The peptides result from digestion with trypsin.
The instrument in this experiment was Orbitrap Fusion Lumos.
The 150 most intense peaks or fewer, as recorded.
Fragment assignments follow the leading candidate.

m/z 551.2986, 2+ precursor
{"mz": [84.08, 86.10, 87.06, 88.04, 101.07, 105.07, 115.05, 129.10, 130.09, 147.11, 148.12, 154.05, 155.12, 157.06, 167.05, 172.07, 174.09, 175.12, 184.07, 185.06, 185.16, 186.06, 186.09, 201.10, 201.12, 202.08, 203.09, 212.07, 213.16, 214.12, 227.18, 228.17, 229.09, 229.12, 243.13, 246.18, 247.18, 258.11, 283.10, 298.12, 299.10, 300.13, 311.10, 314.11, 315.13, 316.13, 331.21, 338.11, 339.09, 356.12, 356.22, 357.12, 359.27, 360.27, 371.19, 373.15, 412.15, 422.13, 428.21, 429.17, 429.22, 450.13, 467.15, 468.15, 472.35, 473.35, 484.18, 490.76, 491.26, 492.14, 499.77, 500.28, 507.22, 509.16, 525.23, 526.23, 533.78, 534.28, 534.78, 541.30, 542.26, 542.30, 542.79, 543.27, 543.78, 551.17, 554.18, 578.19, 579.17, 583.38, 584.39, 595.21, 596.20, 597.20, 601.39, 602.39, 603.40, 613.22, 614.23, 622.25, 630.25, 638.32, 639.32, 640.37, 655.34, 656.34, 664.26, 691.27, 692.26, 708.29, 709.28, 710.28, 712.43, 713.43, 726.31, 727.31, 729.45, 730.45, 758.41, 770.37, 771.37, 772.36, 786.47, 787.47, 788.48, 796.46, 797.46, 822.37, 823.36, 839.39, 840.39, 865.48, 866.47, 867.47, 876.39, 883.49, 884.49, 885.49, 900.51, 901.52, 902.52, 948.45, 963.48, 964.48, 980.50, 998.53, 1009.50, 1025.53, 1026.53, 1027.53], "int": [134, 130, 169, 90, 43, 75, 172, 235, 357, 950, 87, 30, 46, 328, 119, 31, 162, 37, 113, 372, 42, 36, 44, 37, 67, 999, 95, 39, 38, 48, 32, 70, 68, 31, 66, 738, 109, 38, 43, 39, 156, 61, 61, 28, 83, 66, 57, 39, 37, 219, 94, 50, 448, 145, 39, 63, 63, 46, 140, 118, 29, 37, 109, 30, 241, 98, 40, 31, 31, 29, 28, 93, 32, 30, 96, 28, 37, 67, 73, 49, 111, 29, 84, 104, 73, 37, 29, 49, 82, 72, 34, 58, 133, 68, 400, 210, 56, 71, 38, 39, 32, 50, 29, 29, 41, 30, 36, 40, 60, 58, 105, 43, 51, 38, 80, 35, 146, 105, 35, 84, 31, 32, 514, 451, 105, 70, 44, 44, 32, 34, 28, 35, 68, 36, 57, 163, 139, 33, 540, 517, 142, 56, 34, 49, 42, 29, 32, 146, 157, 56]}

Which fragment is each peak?
147.11 [y_1]; 246.18 [y_2]; 359.27 [y_3]; 472.35 [y_4]; 601.39 [y_5]; 729.45 [y_6]; 786.47 [y_7]; 900.51 [y_8]; 202.08 [b_2]; 316.13 [b_3]; 373.15 [b_4]; 630.25 [b_6]; 129.10 [y_1-H2O]; 130.09 [y_1-NH3]; 228.17 [y_2-H2O]; 583.38 [y_5-H2O]; 712.43 [y_6-NH3]; 883.49 [y_8-NH3]; 184.07 [b_2-H2O]; 185.06 [b_2-NH3]; 298.12 [b_3-H2O]; 299.10 [b_3-NH3]; 356.12 [b_4-NH3]; 484.18 [b_5-NH3]; 613.22 [b_6-NH3]; 726.31 [b_7-NH3]; 839.39 [b_8-NH3]; 174.09 [a_2]; 172.07 [internal NG]; 185.16 [internal IV-CO]; 186.09 [internal GQ]; 201.10 [internal NN-CO]; 213.16 [internal IV]; 227.18 [internal II]; 229.09 [internal NN]; 243.13 [internal EI]; 258.11 [internal QE]; 300.13 [internal NGQ]; 315.13 [internal GQE]; 356.22 [internal EII]; 371.19 [internal QEI]; 428.21 [internal GQEI]; 429.17 [internal NGQE]; 84.08 [immonium K-NH3]; 86.10 [immonium L/I]; 87.06 [immonium N]; 101.07 [immonium Q]; 148.12 [y_1 M+1]; 186.06 [b_2-NH3 M+1]; 203.09 [b_2 M+1]; 247.18 [y_2 M+1]; 357.12 [b_4-NH3 M+1]; 360.27 [y_3 M+1]; 429.22 [internal GQEI M+1]; 473.35 [y_4 M+1]; 584.39 [y_5-H2O M+1]; 602.39 [y_5 M+1]; 603.40 [y_5 M+2]; 614.23 [b_6-NH3 M+1]; 713.43 [y_6-NH3 M+1]; 727.31 [b_7-NH3 M+1]; 730.45 [y_6 M+1]; 787.47 [y_7 M+1]; 788.48 [y_7 M+2]; 840.39 [b_8-NH3 M+1]; 884.49 [y_8-NH3 M+1]; 885.49 [y_8-NH3 M+2]; 901.52 [y_8 M+1]; 902.52 [y_8 M+2]

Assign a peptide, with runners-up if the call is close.
SNNGQEIIVK (0.99)